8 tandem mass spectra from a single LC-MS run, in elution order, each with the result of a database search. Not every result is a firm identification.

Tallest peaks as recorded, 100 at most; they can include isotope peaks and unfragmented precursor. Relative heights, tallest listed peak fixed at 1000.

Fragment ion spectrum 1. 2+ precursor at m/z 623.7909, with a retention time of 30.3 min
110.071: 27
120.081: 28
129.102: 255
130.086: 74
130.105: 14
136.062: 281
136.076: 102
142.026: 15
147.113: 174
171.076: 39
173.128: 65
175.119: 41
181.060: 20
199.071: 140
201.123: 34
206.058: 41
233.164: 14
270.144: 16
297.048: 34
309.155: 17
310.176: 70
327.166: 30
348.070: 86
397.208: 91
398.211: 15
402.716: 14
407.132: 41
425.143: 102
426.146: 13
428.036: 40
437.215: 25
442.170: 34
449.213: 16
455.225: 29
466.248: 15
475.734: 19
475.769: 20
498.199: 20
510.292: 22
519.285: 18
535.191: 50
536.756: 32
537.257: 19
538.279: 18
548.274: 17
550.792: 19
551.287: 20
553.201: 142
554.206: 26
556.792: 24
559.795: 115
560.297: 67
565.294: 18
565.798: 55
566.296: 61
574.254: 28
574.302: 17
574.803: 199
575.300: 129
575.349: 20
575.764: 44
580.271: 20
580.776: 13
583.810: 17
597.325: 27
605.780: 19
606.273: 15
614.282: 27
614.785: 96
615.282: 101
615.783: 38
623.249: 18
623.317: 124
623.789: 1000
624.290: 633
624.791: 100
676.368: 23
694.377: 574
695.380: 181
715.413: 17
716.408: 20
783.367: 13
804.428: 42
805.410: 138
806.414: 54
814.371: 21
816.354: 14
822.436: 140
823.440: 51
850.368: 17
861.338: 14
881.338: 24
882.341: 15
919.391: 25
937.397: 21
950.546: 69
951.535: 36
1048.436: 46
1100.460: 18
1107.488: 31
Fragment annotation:
ion	m/z
y1+ +K	147.113
y2+ +Y	310.176
y3+ +S	397.208
y4+ +L	510.292
y5+ +S	597.325
y6+ +P	694.377
y7+ +Q	822.436
y8++ +K	475.769
y9++ +S	519.285
b2+ +[Acetyl]-S[Phospho]S	297.048
b3+ +K	425.143
b4+ +Q	553.201
b7+ +PSL	850.368
b8+ +S	937.397
b9+ +Y	1100.460
y1-H2O+	129.102
y1-NH3+	130.086
y6-H2O+	676.368
y7-H2O+	804.428
y7-NH3+	805.410
y7-H2O++	402.716
b2-H3PO4+	199.071
b3-H3PO4+	327.166
b3-H2O+	407.132
b4-H3PO4+	455.225
b4-H2O+	535.191
b8-H2O+	919.391
precursor-H3PO4++	574.803
precursor-H2O++	614.785
precursor++	623.789
int. SL-CO	173.128
int. SL	201.123
int. PSLSY	548.274
imm Y	136.076
y1-H2O+ M+1	130.105
y3+ M+1	398.211
b3+ M+1	426.146
b4+ M+1	554.206
precursor-H3PO4++ M+1	575.300
precursor-H2O++ M+1	615.282
precursor-H2O++ M+2	615.783
precursor++ M+1	624.290
precursor++ M+2	624.791
y6+ M+1	695.380
y7-NH3+ M+1	806.414
y7+ M+1	823.440
Matches:
  [Acetyl]-S[Phospho]SKQPSLSYK (confidence 75%)
  [Acetyl]-SS[Phospho]KQPSLSYK (confidence 20%)
Positional isomers that this scan does not fully resolve.

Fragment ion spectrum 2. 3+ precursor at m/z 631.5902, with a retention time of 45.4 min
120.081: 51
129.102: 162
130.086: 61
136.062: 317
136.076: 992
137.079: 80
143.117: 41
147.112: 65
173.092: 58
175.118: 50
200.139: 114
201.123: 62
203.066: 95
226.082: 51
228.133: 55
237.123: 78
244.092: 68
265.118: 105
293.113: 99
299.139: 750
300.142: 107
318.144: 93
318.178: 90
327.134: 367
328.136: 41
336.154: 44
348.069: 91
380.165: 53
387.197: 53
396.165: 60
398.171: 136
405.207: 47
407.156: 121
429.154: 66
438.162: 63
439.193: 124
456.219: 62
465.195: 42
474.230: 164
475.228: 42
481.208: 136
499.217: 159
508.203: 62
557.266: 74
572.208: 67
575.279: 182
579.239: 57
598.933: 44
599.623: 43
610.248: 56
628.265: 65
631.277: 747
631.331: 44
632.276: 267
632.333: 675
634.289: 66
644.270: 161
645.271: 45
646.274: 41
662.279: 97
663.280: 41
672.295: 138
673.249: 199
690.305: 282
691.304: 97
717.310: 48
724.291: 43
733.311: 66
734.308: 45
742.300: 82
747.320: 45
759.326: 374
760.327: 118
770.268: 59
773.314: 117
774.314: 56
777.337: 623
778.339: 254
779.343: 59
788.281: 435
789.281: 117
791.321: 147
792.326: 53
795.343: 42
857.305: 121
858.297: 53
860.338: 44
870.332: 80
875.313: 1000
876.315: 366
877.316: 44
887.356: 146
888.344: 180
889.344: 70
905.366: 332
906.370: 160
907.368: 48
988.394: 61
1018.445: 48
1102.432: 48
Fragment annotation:
ion	m/z
y1+ +K	147.112
y3+ +GN	318.178
y4+ +S	405.207
y5+ +S[Phospho]	572.208
y6+ +T	673.249
y7+ +D	788.281
y8+ +S	875.313
y8++	438.162
y9+ +I	988.394
y10+ +N	1102.432
b2+ +YY	327.134
b3+ +A	398.171
b4+ +T	499.217
b5+ +Y	662.279
b6+ +E	791.321
b7+ +N	905.366
b8+ +I	1018.445
y1-H2O+	129.102
y1-NH3+	130.086
y4-H2O+	387.197
y5-H3PO4+	474.230
y6-H3PO4+	575.279
y7-H3PO4+	690.305
y7-H2O+	770.268
y8-H3PO4+	777.337
y8-H2O+	857.305
y8-H2O++	429.154
b4-H2O+	481.208
b5-H2O+	644.270
b6-H2O+	773.314
b7-H2O+	887.356
b7-NH3+	888.344
a2+	299.139
a5+	634.289
precursor-H3PO4+++	598.933
int. AT	173.092
int. NI-CO	200.139
int. IS	201.123
int. SD	203.066
int. EN-H2O	226.082
int. NI	228.133
int. TY-CO	237.123
int. EN	244.092
int. TY	265.118
int. YE	293.113
int. YAT-H2O	318.144
int. YAT	336.154
int. YEN	407.156
int. ATYE	465.195
int. TYEN	508.203
imm Y	136.076
imm Y M+1	137.079
a2+ M+1	300.142
b2+ M+1	328.136
b5-H2O+ M+1	645.271
b5+ M+1	663.280
y7-H3PO4+ M+1	691.304
b6-H2O+ M+1	774.314
y8-H3PO4+ M+1	778.339
y8-H3PO4+ M+2	779.343
y7+ M+1	789.281
b6+ M+1	792.326
y8+ M+1	876.315
y8+ M+2	877.316
b7-NH3+ M+1	889.344
b7+ M+1	906.370
b7+ M+2	907.368
Matches:
  YYATYENISDTS[Phospho]SGNK (confidence 80%)
  YYATYENISDTSS[Phospho]GNK (confidence 15%)
Positional isomers that this scan does not fully resolve.

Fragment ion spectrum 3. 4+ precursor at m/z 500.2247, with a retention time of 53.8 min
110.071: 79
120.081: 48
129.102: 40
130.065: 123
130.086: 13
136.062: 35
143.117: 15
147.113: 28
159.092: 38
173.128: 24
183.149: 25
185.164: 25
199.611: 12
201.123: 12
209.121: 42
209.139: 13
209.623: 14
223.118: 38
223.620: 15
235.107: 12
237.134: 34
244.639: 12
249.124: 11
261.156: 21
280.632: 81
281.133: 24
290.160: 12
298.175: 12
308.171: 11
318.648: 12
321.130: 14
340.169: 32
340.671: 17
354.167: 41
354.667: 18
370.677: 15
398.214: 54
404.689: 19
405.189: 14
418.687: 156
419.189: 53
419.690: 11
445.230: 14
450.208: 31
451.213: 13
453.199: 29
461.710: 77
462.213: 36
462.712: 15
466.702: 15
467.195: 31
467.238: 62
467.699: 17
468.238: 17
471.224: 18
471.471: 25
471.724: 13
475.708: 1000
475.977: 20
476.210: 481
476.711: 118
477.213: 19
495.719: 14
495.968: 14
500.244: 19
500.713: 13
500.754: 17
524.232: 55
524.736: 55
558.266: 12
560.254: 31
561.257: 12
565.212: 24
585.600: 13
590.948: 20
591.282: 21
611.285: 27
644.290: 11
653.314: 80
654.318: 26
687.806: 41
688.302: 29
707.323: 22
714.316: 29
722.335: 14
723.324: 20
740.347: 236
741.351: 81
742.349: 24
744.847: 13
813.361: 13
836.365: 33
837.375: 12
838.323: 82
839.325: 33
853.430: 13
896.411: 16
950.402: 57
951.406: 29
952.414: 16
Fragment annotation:
ion	m/z
y1+ +K	147.113
y2+ +N	261.156
y3+ +H	398.214
y3++	199.611
y4+ +S[Phospho]	565.212
y6+ +SW	838.323
y8++ +PL	524.736
b2+ +HV	237.134
b3+ +A	308.171
b4+ +H	445.230
b4++	223.118
b5+ +D	560.254
b5++	280.632
b6+ +F	707.323
b6++	354.167
b7+ +E	836.365
b7++	418.687
b8+ +N	950.402
b8++	475.708
b9++ +P	524.232
y1-H2O+	129.102
y1-NH3+	130.086
y4-H3PO4+	467.238
y5-H3PO4+	653.314
y6-H3PO4+	740.347
y6-H3PO4++	370.677
y7-H3PO4+	853.430
b3-H2O+	290.160
b8-H2O++	466.702
b8-NH3++	467.195
a2+	209.139
precursor-H2O++++	495.719
precursor-NH3++++	495.968
int. LS-CO	173.128
int. LS	201.123
int. PLS	298.175
imm H	110.071
imm F	120.081
imm W	159.092
b4++ M+1	223.620
b5++ M+1	281.133
b6++ M+1	354.667
b7++ M+1	419.189
b7++ M+2	419.690
b8-NH3++ M+1	467.699
y4-H3PO4+ M+1	468.238
b8++ M+1	476.210
b8++ M+2	476.711
b8++ M+3	477.213
b5+ M+1	561.257
y5-H3PO4+ M+1	654.318
y6-H3PO4+ M+1	741.351
y6-H3PO4+ M+2	742.349
b7+ M+1	837.375
y6+ M+1	839.325
b8+ M+1	951.406
b8+ M+2	952.414
Matches:
  HVAHDFENPLSWS[Phospho]HNK (confidence 98%)
PTMs: phosphorylation on S13 | Theoretical neutral mass: 1996.8581 Da | Error: +5.8 ppm | Bonds covered: 13 of 15

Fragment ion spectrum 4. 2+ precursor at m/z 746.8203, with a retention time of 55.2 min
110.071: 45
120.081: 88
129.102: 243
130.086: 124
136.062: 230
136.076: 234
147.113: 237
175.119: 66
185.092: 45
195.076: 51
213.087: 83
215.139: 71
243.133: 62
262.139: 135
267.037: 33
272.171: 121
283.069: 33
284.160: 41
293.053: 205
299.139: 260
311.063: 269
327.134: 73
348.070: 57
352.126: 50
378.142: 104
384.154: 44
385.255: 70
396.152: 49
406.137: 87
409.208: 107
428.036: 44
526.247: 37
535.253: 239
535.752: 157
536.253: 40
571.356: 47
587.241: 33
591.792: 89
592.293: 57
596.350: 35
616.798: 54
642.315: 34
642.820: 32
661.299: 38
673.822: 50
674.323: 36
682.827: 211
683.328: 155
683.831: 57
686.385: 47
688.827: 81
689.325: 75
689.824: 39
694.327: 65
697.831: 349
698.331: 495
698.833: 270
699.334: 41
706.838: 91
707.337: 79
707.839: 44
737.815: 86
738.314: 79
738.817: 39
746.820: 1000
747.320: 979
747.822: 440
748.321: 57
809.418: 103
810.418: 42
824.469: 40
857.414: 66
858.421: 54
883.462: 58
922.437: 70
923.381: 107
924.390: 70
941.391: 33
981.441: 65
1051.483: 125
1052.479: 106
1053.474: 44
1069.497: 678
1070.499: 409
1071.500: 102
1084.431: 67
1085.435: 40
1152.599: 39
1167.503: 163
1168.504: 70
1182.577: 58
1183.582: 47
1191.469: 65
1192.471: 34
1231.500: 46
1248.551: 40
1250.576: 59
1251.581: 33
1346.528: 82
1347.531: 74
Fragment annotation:
ion	m/z
y1+ +K	147.113
y2+ +D	262.139
y3+ +F	409.208
y6+ +RYE	857.414
y8+ +PD	1069.497
y8++	535.253
y9+ +I	1182.577
y9++	591.792
y10++ +T	642.315
b2+ +[Acetyl]-S[Phospho]T	311.063
b8+	1084.431
b9+ +F	1231.500
b10+ +D	1346.528
y1-H2O+	129.102
y1-NH3+	130.086
y8-H2O+	1051.483
y8-H2O++	526.247
b2-H3PO4+	213.087
b2-H2O+	293.053
b3-H2O+	406.137
b10-H3PO4+	1248.551
a2+	283.069
a3+	396.152
precursor-H3PO4++	697.831
precursor-H2O++	737.815
precursor++	746.820
int. TI	215.139
imm F	120.081
imm Y	136.076
y8++ M+1	535.752
y8++ M+2	536.253
y9++ M+1	592.293
y10++ M+1	642.820
precursor-H3PO4++ M+1	698.331
precursor-H3PO4++ M+2	698.833
precursor-H3PO4++ M+3	699.334
precursor-H2O++ M+1	738.314
precursor-H2O++ M+2	738.817
precursor++ M+1	747.320
precursor++ M+2	747.822
precursor++ M+3	748.321
y6+ M+1	858.421
y8-H2O+ M+1	1052.479
y8-H2O+ M+2	1053.474
y8+ M+1	1070.499
y8+ M+2	1071.500
b8+ M+1	1085.435
y9+ M+1	1183.582
b10+ M+1	1347.531
Matches:
  [Acetyl]-S[Phospho]TIPDRYEFDK (confidence 95%)
PTMs: acetylation on the N-terminus and phosphorylation on S1 | Theoretical neutral mass: 1491.6283 Da | Error: -1.5 ppm | Bonds covered: 7 of 10

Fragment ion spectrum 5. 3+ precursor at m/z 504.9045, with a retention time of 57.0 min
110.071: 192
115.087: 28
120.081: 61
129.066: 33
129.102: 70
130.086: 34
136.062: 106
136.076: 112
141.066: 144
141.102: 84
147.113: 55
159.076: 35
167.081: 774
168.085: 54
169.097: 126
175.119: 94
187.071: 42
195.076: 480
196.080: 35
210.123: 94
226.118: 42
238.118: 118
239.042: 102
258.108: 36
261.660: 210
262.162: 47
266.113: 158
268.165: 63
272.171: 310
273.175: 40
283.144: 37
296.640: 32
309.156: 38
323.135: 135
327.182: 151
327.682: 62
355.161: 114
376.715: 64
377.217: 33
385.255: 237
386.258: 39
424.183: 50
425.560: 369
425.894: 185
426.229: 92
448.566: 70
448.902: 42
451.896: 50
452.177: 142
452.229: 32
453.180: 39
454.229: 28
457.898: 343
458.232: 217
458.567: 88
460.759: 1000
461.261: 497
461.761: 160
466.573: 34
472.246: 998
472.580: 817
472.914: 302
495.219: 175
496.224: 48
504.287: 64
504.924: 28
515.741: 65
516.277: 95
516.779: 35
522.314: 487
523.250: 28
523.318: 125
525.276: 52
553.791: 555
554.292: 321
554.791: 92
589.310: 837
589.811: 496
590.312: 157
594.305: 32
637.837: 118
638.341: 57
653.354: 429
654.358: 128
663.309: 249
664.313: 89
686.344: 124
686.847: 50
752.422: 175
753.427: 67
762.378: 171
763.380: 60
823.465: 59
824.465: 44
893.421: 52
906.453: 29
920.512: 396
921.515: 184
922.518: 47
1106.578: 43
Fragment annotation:
ion	m/z
y1+ +R	175.119
y2+ +P	272.171
y3+ +I	385.255
y4+ +H	522.314
y4++	261.660
y5+ +M	653.354
y5++	327.182
y6+ +V	752.422
y6++	376.715
y7+ +A	823.465
y8+ +P	920.512
y8++	460.759
y9++ +E	525.276
y10+ +G	1106.578
y10++	553.791
y11++ +A	589.310
y12++ +P	637.837
y12+++	425.560
b2+ +AS[Phospho]	239.042
y9-H2O++	516.277
b2-H3PO4+	141.066
b3-H3PO4+	238.118
b4-H3PO4+	309.156
b6-H3PO4+	495.219
b8-H3PO4+	663.309
b9-H3PO4+	762.378
b10-H3PO4+	893.421
b11-H3PO4++	515.741
precursor-H3PO4+++	472.246
int. AG	129.066
int. PA-CO	141.102
int. GE-CO	159.076
int. PA	169.097
int. GE	187.071
int. PAG	226.118
int. AGE	258.108
int. PAV	268.165
int. PAGE	355.161
int. PAGEPA	523.250
imm H	110.071
y4++ M+1	262.162
y2+ M+1	273.175
y5++ M+1	327.682
y6++ M+1	377.217
y3+ M+1	386.258
y12+++ M+1	425.894
y12+++ M+2	426.229
y8++ M+1	461.261
y8++ M+2	461.761
precursor-H3PO4+++ M+1	472.580
precursor-H3PO4+++ M+2	472.914
b6-H3PO4+ M+1	496.224
y9-H2O++ M+1	516.779
y4+ M+1	523.318
y10++ M+1	554.292
y10++ M+2	554.791
y11++ M+1	589.811
y11++ M+2	590.312
y12++ M+1	638.341
y5+ M+1	654.358
b8-H3PO4+ M+1	664.313
y6+ M+1	753.427
b9-H3PO4+ M+1	763.380
y7+ M+1	824.465
y8+ M+1	921.515
y8+ M+2	922.518
Matches:
  AS[Phospho]PAGEPAVMHIPR (confidence 99%)
PTMs: phosphorylation on S2 | Theoretical neutral mass: 1511.6956 Da | Error: -2.6 ppm | Bonds covered: 12 of 13

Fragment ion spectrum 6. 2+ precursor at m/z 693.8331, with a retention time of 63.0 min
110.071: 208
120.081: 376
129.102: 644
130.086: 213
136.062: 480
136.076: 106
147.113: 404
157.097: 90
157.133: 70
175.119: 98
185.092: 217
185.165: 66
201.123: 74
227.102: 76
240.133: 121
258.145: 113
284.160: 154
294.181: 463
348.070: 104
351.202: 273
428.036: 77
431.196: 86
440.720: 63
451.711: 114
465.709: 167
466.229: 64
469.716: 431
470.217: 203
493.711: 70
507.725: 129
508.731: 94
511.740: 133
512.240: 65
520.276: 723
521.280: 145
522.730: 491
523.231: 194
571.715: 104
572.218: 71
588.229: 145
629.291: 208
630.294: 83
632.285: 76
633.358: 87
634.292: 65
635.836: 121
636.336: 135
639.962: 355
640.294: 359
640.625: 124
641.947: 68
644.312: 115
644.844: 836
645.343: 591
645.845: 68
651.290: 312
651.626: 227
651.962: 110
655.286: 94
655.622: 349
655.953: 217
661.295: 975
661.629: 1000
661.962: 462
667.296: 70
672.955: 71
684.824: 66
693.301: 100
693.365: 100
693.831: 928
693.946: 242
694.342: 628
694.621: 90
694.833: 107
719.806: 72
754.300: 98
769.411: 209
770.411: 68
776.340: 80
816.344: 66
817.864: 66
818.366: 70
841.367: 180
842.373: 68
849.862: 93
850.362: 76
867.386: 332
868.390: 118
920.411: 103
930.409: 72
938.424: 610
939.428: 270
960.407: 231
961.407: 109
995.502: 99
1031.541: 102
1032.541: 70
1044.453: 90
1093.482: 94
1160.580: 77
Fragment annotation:
ion	m/z
y1+ +K	147.113
y2+ +F	294.181
y4+ +PE	520.276
y5+ +I	633.358
b2+ +KE	258.145
b6+	754.300
b7+ +I	867.386
b9+ +PE	1093.482
y1-H2O+	129.102
y1-NH3+	130.086
y9-H3PO4+	1031.541
y10-H3PO4+	1160.580
b2-H2O+	240.133
b7-H3PO4+	769.411
b9-H3PO4+	995.502
precursor-H3PO4++	644.844
precursor-H2O++	684.824
precursor++	693.831
imm F	120.081
y4+ M+1	521.280
precursor-H3PO4++ M+1	645.343
precursor-H3PO4++ M+2	645.845
b7-H3PO4+ M+1	770.411
b7+ M+1	868.390
y9-H3PO4+ M+1	1032.541
Matches:
  KES[Phospho]SEIIPEFK (confidence 90%)
  KESS[Phospho]EIIPEFK (confidence 5%)
Positional isomers that this scan does not fully resolve.
PTMs: phosphorylation on S3 | Theoretical neutral mass: 1385.6480 Da | Error: +2.7 ppm | Bonds covered: 5 of 10

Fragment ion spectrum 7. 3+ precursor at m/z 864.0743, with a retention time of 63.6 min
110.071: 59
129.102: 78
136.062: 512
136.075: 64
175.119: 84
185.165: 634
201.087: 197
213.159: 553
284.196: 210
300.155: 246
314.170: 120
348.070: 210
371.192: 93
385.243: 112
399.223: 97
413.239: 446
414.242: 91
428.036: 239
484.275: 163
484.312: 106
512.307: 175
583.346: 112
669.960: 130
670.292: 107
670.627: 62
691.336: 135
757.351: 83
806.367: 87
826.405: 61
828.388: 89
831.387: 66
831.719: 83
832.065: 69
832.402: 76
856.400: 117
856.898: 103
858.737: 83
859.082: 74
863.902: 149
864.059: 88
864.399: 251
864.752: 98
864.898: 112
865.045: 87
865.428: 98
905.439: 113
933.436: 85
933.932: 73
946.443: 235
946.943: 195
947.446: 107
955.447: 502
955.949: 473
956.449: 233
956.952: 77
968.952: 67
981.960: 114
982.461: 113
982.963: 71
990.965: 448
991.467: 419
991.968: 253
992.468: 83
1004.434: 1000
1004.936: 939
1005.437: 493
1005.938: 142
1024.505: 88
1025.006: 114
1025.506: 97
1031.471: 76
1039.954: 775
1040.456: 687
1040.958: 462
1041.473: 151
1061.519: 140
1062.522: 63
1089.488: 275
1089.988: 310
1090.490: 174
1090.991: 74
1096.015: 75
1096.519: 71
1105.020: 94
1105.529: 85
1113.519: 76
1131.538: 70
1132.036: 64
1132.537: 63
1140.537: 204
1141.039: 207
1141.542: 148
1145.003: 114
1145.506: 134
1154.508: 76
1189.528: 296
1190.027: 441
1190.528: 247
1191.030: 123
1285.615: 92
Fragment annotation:
ion	m/z
y1+ +R	175.119
y6+	691.336
y7+ +D	806.367
y8+ +V	905.439
y10+ +GV	1061.519
y12+ +SH	1285.615
y18++	1004.434
y19++ +A	1039.954
y20++ +V	1089.488
y22++ +AE	1189.528
b2+ +VL	213.159
b3+ +A	284.196
b4+ +E	413.239
b5+ +V	512.307
b6+ +A	583.346
y16-H3PO4++	856.400
y18-H3PO4++	955.447
y19-H3PO4++	990.965
y21-H3PO4++	1105.020
y21-H2O++	1145.003
y22-H3PO4++	1140.537
b20-H2O++	1041.473
a2+	185.165
a4+	385.243
a5+	484.312
int. AE	201.087
int. AEV	300.155
int. LAE	314.170
int. AEVA	371.192
imm H	110.071
b4+ M+1	414.242
y16-H3PO4++ M+1	856.898
y18-H3PO4++ M+1	955.949
y18-H3PO4++ M+2	956.449
y18-H3PO4++ M+3	956.952
y19-H3PO4++ M+1	991.467
y19-H3PO4++ M+2	991.968
y19-H3PO4++ M+3	992.468
y18++ M+1	1004.936
y18++ M+2	1005.437
y18++ M+3	1005.938
y19++ M+1	1040.456
y19++ M+2	1040.958
y10+ M+1	1062.522
y20++ M+1	1089.988
y20++ M+2	1090.490
y20++ M+3	1090.991
y21-H3PO4++ M+1	1105.529
y22-H3PO4++ M+1	1141.039
y22-H3PO4++ M+2	1141.542
y21-H2O++ M+1	1145.506
y22++ M+1	1190.027
y22++ M+2	1190.528
y22++ M+3	1191.030
Matches:
  VLAEVAPTS[Phospho]EEVSHGVVDAETQSR (confidence 85%)
  VLAEVAPT[Phospho]SEEVSHGVVDAETQSR (confidence 10%)
Positional isomers that this scan does not fully resolve.
PTMs: phosphorylation on S9 | Theoretical neutral mass: 2589.1960 Da | Error: +2.0 ppm | Bonds covered: 11 of 23

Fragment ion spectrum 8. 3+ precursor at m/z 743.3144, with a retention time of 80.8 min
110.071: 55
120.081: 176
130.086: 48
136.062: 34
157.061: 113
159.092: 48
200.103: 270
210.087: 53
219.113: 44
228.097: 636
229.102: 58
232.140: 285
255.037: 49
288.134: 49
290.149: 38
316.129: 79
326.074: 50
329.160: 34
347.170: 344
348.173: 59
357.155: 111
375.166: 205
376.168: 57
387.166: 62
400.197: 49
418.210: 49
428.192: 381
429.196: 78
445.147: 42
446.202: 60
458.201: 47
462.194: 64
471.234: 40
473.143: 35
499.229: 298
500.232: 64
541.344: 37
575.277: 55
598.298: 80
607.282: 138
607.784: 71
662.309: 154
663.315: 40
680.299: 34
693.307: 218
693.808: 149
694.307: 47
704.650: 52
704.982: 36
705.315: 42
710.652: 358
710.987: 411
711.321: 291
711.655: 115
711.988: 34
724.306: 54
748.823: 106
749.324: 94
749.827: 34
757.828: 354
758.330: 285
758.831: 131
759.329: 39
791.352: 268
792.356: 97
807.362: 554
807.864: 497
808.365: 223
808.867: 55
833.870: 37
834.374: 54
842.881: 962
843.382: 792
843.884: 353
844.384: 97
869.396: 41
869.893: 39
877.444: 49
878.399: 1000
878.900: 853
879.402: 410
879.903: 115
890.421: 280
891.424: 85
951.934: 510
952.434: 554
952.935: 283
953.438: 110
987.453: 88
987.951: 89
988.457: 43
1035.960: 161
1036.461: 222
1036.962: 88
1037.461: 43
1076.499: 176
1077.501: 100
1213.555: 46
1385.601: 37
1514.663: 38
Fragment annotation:
ion	m/z
y2+ +GR	232.140
y3+ +D	347.170
y4+ +D	462.194
y5+ +L	575.277
y6+ +S	662.309
y7+ +E	791.352
y8+ +V	890.421
y9+ +W	1076.499
y10+ +H	1213.555
y10++	607.282
y12+ +GD	1385.601
y12++	693.307
y13++ +E	757.828
y14++ +V	807.362
y15++ +A	842.881
y16++ +A	878.399
y17++ +F	951.934
y18++ +A	987.453
b2+ +SS[Phospho]	255.037
b3+ +A	326.074
b4+ +F	473.143
y3-H2O+	329.160
y13-H2O++	748.823
y15-H2O++	833.870
y15-NH3++	834.374
y16-H2O++	869.396
b2-H3PO4+	157.061
b3-H3PO4+	228.097
b4-H3PO4+	375.166
b5-H3PO4+	446.202
a4+	445.147
precursor-H3PO4+++	710.652
int. AF	219.113
int. AFA	290.149
imm H	110.071
imm F	120.081
imm W	159.092
b3-H3PO4+ M+1	229.102
y3+ M+1	348.173
b4-H3PO4+ M+1	376.168
y10++ M+1	607.784
y6+ M+1	663.315
y12++ M+1	693.808
y12++ M+2	694.307
precursor-H3PO4+++ M+1	710.987
precursor-H3PO4+++ M+2	711.321
precursor-H3PO4+++ M+3	711.655
y13-H2O++ M+1	749.324
y13-H2O++ M+2	749.827
y13++ M+1	758.330
y13++ M+2	758.831
y13++ M+3	759.329
y7+ M+1	792.356
y14++ M+1	807.864
y14++ M+2	808.365
y14++ M+3	808.867
y15++ M+1	843.382
y15++ M+2	843.884
y15++ M+3	844.384
y16-H2O++ M+1	869.893
y16++ M+1	878.900
y16++ M+2	879.402
y16++ M+3	879.903
y8+ M+1	891.424
y17++ M+1	952.434
y17++ M+2	952.935
y17++ M+3	953.438
y18++ M+1	987.951
y18++ M+2	988.457
y9+ M+1	1077.501
Matches:
  SS[Phospho]AFAAVEGDHWVESLDDGR (confidence 75%)
  S[Phospho]SAFAAVEGDHWVESLDDGR (confidence 20%)
Positional isomers that this scan does not fully resolve.

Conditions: The origin of the sample is Pseudomonas aeruginosa PAO1. Conditions of this sample: strain: PAO1; genotype: overexpression of pfkA-pfkB-pfpC (KKP) from pHERD20T; treatment: L-arabinose induction; medium: LB with ampicillin. Protein digestion was performed with trypsin. Acquired on Q Exactive HF with HCD.